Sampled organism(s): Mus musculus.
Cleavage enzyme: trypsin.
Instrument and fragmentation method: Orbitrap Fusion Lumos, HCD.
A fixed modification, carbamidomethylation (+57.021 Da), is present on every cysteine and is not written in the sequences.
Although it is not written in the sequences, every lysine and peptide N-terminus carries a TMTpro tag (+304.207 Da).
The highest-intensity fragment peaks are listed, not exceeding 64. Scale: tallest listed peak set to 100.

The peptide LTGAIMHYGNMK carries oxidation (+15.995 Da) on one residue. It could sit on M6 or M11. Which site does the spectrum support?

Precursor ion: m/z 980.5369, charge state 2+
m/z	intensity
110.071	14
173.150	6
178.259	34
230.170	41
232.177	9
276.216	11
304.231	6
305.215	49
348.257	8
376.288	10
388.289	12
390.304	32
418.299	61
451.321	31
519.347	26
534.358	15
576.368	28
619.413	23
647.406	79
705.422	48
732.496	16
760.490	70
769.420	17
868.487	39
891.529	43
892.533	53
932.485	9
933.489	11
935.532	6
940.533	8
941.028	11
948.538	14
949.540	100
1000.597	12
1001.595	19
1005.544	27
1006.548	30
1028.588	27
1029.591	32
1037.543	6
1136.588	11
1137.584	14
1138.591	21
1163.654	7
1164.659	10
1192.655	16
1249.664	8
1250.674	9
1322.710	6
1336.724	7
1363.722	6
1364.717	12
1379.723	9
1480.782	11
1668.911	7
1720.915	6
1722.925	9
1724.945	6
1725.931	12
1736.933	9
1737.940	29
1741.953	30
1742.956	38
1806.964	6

y4 at 769.420, b6 at 891.529 and b7 at 1028.588 will fit M11 but will not fit M6. It is on M11, making the peptide LTGAIMHYGNM[+15.9949]K.

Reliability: confident
Peak identities: immonium H 110.071; whole tag 305.215; a1 390.304; b1 418.299; y1 451.321; b2 519.347; y2-CH4SO 534.358; b3 576.368; a4 619.413; b4 647.406; y4-CH4SO 705.422; a5 732.496; b5 760.490; y4 769.420; y5-CH4SO 868.487; b6 891.529; y5 932.485; precursor-CH4SO(2+) 948.538; a7 1000.597; y6-CH4SO 1005.544; y6-CH4SO+i 1006.548; b7 1028.588; b7+i 1029.591; y7-CH4SO 1136.588; y7-CH4SO+i 1137.584; y8-CH4SO 1249.664; y8-CH4SO+i 1250.674